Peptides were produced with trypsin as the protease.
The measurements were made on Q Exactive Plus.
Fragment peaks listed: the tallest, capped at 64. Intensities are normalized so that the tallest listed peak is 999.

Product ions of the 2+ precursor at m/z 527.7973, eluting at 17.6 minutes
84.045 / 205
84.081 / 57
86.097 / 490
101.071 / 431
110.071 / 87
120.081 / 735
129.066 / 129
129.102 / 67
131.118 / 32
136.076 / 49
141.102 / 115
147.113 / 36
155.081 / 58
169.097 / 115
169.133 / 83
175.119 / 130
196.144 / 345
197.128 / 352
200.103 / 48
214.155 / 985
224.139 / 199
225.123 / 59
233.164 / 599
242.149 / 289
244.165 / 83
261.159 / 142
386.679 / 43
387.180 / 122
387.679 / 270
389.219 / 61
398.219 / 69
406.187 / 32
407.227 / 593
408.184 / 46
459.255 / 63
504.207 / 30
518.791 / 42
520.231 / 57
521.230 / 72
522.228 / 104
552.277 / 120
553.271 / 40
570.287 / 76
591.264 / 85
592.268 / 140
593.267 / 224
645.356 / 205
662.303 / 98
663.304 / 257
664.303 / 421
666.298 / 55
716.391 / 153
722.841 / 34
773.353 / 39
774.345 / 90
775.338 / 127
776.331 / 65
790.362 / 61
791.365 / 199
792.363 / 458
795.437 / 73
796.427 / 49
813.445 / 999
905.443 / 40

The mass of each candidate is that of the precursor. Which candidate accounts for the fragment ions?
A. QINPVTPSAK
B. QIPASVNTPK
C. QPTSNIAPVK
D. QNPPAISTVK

QIPASVNTPK, candidate B.

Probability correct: 99%
Explained peaks:
Imm-Q-NH3 84.045
Imm-K-NH3 84.081
Imm-L/I 86.097
a1 101.071
y1-H2O 129.102
int. PA-CO 141.102
y1 147.113
int. PA 169.097
a2 214.155
b2-H2O 224.139
b2-NH3 225.123
b2 242.149
y2 244.165
y8-H2O++ 398.219
y8++ 407.227
y4 459.255
parent-H2O++ 518.791
int. PASVNT 570.287
y6 645.356
y7 716.391
y8-H2O 795.437
y8 813.445